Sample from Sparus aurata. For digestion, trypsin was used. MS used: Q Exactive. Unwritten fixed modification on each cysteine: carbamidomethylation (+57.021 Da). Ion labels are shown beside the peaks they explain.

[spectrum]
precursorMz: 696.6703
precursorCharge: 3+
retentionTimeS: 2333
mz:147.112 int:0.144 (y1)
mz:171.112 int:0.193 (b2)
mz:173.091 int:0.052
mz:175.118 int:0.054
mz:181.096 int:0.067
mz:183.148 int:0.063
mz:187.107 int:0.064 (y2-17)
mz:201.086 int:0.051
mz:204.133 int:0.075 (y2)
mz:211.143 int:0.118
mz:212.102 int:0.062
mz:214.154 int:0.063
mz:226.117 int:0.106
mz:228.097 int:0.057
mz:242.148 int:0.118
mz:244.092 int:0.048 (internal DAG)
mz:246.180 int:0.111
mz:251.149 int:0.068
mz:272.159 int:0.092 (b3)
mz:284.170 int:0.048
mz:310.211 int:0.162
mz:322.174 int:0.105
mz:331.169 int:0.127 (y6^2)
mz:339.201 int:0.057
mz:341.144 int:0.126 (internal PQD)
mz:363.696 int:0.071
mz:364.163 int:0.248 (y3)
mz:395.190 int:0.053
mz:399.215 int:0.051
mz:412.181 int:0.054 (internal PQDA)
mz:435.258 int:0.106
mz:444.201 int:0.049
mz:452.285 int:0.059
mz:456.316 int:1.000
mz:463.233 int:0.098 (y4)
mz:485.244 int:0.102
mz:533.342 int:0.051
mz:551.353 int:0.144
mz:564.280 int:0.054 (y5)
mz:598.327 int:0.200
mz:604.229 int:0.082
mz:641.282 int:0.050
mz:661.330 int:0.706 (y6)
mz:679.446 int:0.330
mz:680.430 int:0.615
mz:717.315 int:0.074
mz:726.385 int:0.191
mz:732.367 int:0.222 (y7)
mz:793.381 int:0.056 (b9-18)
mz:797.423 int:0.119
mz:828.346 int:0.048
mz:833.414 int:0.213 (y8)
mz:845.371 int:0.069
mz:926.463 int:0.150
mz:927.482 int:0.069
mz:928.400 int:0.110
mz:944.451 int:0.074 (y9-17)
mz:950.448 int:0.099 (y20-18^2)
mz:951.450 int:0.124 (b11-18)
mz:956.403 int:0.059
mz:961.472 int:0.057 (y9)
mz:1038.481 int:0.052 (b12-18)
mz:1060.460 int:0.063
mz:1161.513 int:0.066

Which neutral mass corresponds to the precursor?
2086.989 Da [(m/z − 1.00728) × 3].

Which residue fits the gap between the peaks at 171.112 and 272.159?
The spacing of 101.047 matches threonine (T), whose residue mass is 101.048.

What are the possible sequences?
VATPQDAGATGSAQTAPTVCGK
Assignment confidence: 99%

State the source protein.
E3 SUMO-protein ligase RanBP2 (RANBP2, A0A671X3V7), residues 2326 to 2347.

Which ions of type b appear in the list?
b2 and b3.

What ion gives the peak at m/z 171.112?
The peak at m/z 171.112 is b2: the first 2 residues (VA), charge 1+.